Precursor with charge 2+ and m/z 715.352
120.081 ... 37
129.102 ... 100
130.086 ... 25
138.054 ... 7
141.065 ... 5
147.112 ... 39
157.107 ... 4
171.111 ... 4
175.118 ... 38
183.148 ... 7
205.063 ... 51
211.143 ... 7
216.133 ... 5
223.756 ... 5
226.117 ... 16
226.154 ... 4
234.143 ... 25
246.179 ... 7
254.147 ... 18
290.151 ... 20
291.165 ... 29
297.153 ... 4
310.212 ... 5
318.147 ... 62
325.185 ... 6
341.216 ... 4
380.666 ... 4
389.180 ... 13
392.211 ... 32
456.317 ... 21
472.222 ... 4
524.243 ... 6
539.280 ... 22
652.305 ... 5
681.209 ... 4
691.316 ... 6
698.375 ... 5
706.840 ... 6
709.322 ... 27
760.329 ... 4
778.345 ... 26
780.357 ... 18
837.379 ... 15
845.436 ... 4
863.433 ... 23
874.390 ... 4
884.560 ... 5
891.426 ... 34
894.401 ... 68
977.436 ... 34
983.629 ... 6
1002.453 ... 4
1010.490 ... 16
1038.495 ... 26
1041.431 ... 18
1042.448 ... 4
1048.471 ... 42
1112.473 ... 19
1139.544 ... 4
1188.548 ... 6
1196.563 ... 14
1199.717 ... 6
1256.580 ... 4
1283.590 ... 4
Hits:
1. RQYENSIFTGSK - almost certain, 99%
Formula: C62H96N18O21
Calculated monoisotopic mass: 1428.6997 Da
Intensity explained: 43%
Cleavages seen: 7 of 11
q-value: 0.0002
Species: Mus musculus
Observed mass: 1428.689 Da
Order not shown by the fragments: R1-N5
Fragment annotation: imm(F) = 120.081 | y1-H2O = 129.102 | y1-NH3 = 130.086 | y1 = 147.112 | y2-H2O = 216.133 | y2 = 234.143 | y3 = 291.165 | b6-H2O++ = 380.666 | y4 = 392.211 | y5 = 539.280 | b5 = 691.316 | p-NH3++ = 706.840 | b6-H2O = 760.329 | b6 = 778.345 | a7 = 863.433 | b7 = 891.426 | b8 = 1038.495 | b9 = 1139.544 | b10 = 1196.563 | y11-NH3 = 1256.580 | b11 = 1283.590

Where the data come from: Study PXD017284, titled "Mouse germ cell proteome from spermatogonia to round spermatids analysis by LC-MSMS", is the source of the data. Biological source: Mus musculus. Conditions of this sample: material: male germ cells; fraction: fraction 3. Enzymatic digestion was performed using trypsin. The fragmentation method was HCD, and the measurements were made on Q Exactive HF.